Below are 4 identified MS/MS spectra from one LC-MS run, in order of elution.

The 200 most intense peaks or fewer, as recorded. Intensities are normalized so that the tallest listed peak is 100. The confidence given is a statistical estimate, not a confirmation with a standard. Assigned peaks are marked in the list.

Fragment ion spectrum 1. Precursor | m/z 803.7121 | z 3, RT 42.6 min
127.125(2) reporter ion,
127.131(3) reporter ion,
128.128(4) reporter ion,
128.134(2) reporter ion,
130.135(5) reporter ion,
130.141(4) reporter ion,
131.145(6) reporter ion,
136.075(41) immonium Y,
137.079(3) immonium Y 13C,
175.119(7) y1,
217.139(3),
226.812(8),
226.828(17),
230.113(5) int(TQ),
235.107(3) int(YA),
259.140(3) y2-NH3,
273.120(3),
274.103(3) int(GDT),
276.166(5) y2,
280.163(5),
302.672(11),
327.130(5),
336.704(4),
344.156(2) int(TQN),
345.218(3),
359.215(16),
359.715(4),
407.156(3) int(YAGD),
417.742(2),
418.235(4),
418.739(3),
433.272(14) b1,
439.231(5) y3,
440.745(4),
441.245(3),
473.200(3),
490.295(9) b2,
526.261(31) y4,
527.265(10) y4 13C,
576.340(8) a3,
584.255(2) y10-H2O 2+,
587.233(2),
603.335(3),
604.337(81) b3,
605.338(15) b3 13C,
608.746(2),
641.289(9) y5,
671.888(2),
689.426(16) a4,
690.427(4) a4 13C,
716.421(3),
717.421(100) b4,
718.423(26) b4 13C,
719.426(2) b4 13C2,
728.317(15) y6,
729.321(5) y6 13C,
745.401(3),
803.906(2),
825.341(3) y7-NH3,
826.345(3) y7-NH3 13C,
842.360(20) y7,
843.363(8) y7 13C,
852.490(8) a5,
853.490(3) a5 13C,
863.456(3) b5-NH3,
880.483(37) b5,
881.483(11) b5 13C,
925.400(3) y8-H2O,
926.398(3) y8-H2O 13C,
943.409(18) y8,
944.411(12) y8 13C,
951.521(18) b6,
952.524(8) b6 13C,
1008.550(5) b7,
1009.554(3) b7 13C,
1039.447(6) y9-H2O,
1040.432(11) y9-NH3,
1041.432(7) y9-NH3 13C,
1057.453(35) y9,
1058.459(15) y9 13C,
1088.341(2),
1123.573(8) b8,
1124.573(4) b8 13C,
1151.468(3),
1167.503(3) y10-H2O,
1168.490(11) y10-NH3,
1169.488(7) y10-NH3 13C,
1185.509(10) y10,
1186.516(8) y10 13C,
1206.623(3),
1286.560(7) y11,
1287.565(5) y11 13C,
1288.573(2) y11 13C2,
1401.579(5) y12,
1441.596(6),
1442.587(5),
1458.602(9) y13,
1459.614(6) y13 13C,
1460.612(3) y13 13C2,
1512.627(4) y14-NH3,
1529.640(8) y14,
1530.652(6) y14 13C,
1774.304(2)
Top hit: (tmtpro)-QGNLYAGDTQNTNSDSYTR
P(correct): 0.99

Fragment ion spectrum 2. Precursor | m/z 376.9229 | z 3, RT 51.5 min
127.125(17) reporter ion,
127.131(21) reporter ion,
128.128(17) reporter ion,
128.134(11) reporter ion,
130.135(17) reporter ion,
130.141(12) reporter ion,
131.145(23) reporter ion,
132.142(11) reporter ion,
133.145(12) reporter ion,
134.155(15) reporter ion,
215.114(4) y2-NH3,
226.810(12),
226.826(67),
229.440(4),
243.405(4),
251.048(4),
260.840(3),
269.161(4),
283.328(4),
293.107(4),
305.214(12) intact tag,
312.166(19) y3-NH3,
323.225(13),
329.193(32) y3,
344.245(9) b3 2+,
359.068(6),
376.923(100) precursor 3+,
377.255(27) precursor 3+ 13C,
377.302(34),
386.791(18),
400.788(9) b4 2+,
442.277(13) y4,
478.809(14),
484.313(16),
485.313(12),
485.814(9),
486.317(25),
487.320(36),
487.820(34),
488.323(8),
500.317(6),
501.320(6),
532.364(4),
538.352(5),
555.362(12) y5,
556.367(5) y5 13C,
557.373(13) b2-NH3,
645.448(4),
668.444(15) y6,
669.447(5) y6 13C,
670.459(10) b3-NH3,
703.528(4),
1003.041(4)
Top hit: (tmtpro)-RLLIPGR
P(correct): 0.98

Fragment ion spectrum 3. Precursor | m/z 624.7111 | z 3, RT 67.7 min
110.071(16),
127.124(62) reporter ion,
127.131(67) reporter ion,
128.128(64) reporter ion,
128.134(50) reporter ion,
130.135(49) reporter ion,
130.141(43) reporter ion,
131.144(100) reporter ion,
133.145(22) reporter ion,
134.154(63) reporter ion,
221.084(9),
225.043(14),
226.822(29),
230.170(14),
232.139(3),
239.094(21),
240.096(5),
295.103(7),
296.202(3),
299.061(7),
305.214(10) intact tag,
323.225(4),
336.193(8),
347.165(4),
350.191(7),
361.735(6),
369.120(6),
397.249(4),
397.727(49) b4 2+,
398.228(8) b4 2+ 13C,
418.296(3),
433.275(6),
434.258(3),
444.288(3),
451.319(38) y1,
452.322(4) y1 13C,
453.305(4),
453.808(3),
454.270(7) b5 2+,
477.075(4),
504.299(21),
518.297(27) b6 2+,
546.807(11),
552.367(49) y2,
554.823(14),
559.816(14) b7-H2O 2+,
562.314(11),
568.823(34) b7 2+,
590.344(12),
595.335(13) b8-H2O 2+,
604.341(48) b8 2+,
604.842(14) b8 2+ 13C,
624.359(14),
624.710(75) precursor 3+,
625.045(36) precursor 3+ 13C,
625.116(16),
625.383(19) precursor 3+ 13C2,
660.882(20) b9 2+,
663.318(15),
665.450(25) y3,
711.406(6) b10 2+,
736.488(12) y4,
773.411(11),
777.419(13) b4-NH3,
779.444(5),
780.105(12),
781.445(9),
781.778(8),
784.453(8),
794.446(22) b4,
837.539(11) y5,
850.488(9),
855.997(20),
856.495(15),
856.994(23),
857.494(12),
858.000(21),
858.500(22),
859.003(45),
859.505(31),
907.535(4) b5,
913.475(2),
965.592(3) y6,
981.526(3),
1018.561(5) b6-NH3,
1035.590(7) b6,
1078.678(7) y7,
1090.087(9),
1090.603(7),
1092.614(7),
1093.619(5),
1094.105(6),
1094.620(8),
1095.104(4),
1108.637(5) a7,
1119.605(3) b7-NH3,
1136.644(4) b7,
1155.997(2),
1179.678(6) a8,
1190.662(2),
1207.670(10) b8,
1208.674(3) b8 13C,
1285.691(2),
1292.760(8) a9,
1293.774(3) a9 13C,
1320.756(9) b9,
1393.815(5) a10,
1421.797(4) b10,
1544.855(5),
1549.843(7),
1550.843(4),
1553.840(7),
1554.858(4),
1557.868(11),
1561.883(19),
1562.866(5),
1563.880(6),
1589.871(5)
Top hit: (tmtpro)-RFADLQTALTK(tmtpro)
P(correct): 0.99

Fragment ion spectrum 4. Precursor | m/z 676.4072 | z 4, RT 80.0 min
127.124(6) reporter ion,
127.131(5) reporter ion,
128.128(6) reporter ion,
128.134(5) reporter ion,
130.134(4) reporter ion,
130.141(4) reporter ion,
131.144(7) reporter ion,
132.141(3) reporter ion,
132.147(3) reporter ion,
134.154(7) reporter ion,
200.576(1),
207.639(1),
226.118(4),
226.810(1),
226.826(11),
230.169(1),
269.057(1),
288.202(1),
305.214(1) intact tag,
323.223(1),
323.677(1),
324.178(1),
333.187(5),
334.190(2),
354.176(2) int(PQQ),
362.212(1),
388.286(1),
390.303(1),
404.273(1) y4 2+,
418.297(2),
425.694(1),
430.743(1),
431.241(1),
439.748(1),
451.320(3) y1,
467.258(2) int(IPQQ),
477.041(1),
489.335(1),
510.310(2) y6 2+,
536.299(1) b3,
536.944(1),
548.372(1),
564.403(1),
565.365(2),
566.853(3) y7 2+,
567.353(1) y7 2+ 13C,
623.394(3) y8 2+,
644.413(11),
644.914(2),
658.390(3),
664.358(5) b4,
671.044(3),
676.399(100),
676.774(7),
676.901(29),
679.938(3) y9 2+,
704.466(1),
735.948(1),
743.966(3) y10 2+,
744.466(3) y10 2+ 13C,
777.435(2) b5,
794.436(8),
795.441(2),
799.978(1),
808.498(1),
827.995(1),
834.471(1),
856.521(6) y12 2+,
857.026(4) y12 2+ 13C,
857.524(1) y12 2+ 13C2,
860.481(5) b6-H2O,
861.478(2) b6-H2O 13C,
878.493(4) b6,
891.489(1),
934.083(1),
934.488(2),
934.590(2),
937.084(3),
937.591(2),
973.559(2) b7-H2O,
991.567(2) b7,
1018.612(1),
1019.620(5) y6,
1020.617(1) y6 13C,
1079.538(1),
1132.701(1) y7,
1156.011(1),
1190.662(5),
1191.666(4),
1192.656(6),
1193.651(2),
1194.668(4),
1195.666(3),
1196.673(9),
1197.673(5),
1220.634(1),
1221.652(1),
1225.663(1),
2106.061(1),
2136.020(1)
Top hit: (tmtpro)-SGSQLTIPQQLILPDTVRK(tmtpro)
P(correct): 0.99

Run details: Digestion of the proteins employed trypsin. Spectra from Orbitrap Fusion Lumos.